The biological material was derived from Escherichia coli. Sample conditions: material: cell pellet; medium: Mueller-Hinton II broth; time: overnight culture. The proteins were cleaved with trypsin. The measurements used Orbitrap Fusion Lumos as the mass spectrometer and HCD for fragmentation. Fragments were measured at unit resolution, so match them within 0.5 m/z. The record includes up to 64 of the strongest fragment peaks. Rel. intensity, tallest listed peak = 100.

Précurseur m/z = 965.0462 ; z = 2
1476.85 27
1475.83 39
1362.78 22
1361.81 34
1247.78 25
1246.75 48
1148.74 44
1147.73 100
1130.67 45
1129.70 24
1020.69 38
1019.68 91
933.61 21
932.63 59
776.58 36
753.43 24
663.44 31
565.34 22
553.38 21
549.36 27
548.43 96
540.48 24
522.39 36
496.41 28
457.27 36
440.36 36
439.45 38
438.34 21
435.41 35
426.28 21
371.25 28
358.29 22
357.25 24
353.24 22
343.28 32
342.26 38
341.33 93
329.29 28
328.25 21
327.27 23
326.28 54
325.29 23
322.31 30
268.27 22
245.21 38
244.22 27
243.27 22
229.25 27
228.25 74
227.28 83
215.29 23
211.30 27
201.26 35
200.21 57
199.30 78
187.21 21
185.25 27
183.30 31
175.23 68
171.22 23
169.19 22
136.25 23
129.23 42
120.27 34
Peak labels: 175.23 y1 +R, 322.31 y2 +F, 435.41 y3 +I, 548.43 y4 +I, 663.44 y5 +N[Deamidated], 776.58 y6 +L, 932.63 y8 +GV, 1019.68 y9 +S, 1147.73 y10 +Q, 1246.75 y11 +V, 1361.81 y12 +D, 1475.83 y13 +N, 227.28 b2 +LL, 341.33 b3 +N, 1129.70 y10-H2O, 199.30 a2, 540.48 a5, 120.27 imm(F), 549.36 y4 isotope, 933.61 y8 isotope, 1020.69 y9 isotope, 1148.74 y10 isotope, 1247.78 y11 isotope, 1362.78 y12 isotope
Candidate: LLNLNDVQSGVLN[Deamidated]IIFR 0.98
PTMs: deamidation on N13 | Monoisotopic mass: 1928.0731 Da | Precursor mass error: +2.5 ppm | Share of listed intensity explained: 49% | Cleavages seen: 14 of 16 | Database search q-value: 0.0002 | Organism: Escherichia coli | Neutral mass: 1928.078 Da | Order not fixed by the main ion series: G10-V11